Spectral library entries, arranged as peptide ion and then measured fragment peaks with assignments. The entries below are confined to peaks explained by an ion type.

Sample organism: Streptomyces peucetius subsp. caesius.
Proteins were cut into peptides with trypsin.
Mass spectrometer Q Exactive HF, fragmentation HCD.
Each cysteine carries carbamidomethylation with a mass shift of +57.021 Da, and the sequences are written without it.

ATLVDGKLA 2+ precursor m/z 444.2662
72.081   232 <imm V>
74.061   84 <imm T>
84.081   98 <imm K-NH3>
86.097   999 <imm L/I>
145.097   118 <a(2)>
155.082   53 <b(2)-H2O>
173.092   87 <b(2)>
185.129   36 <y(2)-H2O>
185.165   131 <internal LV-CO>
186.124   86 <internal GK>
187.144   53 <internal TL-CO>
213.160   47 <internal LV>
215.139   53 <internal TL>
268.166   108 <b(3)-H2O>
301.153   58 <internal DGK>
388.255   46 <y(4)>
414.236   65 <internal DGKL>
503.283   71 <y(5)>
602.353   39 <y(6)>
Probability correct: 0.99

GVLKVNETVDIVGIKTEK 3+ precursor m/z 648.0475
147.113   167 <y(1)>
157.097   244 <b(2)>
173.129   139 <internal TV-CO>
201.123   317 <internal TV>
229.119   126 <internal DI>
242.187   293 <a(3)>
270.181   190 <b(3)>
377.202   317 <y(3)>
387.741   162 <y(7)++>
497.345   152 <b(5)>
505.302   282 <y(4)>
675.405   999 <y(6)>
740.431   151 <b(7)>
774.473   683 <y(7)>
823.464   181 <b(8)-H2O>
841.474   194 <b(8)>
887.560   214 <y(8)>
1002.583   368 <y(9)>
1055.575   524 <b(10)>
1168.647   133 <b(11)>
Probability correct: 0.99